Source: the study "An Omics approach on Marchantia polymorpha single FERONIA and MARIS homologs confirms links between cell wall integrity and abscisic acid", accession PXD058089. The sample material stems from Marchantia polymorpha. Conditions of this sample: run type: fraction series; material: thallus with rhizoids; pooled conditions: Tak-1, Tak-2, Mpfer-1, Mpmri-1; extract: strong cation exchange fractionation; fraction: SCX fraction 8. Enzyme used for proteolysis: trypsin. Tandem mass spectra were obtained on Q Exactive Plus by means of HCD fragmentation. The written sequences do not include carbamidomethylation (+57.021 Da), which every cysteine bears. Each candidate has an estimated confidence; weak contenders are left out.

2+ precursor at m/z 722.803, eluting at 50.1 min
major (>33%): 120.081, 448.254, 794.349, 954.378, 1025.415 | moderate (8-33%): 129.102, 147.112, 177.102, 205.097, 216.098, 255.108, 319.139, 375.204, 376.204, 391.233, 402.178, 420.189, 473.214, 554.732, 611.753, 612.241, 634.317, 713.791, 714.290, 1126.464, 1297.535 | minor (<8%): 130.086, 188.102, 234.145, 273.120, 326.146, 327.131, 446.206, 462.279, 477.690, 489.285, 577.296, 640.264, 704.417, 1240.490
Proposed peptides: {"FGNTACCGEGPFK": "99%"}
Elemental formula: C61H89N17O20S2; Intensity explained: 88%; Backbone bonds with an ion: 11 of 12; Organism: Marchantia polymorpha; Residues whose order the peaks leave open: P11-F12
Assigned peaks:
* 954.378 = y8
* 120.081 = Imm-F
* 1025.415 = y9
* 448.254 = y4
* 794.349 = y7
* 1126.464 = y10
* 634.317 = y6
* 205.097 = b2
* 319.139 = b3
* 147.112 = y1
* 714.290 = precursor-NH3^2
* 216.098 = internal NT
* 391.233 = y3
* 1297.535 = y12
* 255.108 = internal GNT-H2O
* 611.753 = y11-H2O^2
* 554.732 = y10-H2O^2
* 713.791 = precursor-H2O^2
* 402.178 = b4-H2O
* 473.214 = b5-H2O
* 177.102 = a2
* 612.241 = y11-NH3^2
* 129.102 = y1-H2O
* 420.189 = b4
* 188.102 = internal NT-CO
* 477.690 = y8^2
* 577.296 = y5
* 640.264 = y12-H2O^2
* 130.086 = y1-NH3
* 273.120 = internal GNT